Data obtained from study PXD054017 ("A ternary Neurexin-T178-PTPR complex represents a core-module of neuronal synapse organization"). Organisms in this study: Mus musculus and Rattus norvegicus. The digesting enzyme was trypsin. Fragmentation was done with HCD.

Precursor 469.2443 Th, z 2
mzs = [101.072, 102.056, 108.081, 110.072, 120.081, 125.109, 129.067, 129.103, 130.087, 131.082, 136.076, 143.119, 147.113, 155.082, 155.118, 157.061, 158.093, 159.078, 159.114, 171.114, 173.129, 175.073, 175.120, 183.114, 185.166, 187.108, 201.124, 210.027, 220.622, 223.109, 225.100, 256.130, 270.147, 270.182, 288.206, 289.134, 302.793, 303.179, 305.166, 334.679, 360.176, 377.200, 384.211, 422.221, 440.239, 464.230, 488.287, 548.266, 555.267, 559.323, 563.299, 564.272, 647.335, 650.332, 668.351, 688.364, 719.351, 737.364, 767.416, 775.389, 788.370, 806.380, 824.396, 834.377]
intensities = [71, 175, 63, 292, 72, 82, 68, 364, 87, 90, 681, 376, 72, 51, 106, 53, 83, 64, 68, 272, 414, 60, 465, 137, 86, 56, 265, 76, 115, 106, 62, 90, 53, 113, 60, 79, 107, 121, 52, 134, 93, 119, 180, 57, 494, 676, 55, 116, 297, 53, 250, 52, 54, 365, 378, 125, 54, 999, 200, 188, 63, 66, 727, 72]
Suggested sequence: LSSSVSAMR
Certainty: 0.99
Theoretical neutral mass: 936.4699 Da
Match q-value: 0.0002
Observed mass: 936.474 Da
Assignments: 131.082 (internal SA-CO), 157.061 (internal SS-H2O), 158.093 (y1-NH3), 159.078 (internal SA), 159.114 (internal SV-CO), 173.129 (a2), 175.073 (internal SS), 175.120 (y1), 183.114 (b2-H2O), 187.108 (internal SV), 201.124 (b2), 270.147 (b3-H2O), 289.134 (y2-NH3), 377.200 (y3), 464.230 (y4), 563.299 (y5), 650.332 (y6), 719.351 (y7-H2O), 737.364 (y7), 806.380 (y8-H2O), 824.396 (y8)
Probably co-isolated: GLVLDHGAR, 2+, precursor 469.27. Ions: 171.114 (b2), 270.182 (b3), 303.179 (y3), 440.239 (y4), 555.267 (y5), 668.351 (y6), 767.416 (y7)